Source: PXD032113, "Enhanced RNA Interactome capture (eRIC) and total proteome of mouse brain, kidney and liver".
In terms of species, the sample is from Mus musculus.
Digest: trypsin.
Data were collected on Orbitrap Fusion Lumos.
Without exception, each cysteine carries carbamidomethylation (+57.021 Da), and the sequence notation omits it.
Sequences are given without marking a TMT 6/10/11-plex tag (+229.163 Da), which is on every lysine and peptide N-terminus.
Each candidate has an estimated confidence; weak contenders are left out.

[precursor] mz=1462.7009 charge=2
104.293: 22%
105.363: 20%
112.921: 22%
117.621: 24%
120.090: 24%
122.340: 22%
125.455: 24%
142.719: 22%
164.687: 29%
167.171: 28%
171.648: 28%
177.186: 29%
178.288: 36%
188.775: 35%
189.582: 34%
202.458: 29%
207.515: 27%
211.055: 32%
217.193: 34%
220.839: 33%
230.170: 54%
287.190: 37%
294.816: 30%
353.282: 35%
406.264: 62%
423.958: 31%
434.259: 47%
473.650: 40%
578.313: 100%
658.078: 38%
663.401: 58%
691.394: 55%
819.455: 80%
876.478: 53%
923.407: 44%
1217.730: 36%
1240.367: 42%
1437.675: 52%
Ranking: {"GFSGLQGPP[Oxidation]GSP[Oxidation]GSP[Oxidation]GEQGPSGASGPAGPR": "30%"}
Matched peaks:
230.170 cleaved tag
287.190 b1
406.264 a2
434.259 b2
578.313 b4
663.401 a5
691.394 b5
819.455 b6
876.478 b7
1437.675 y16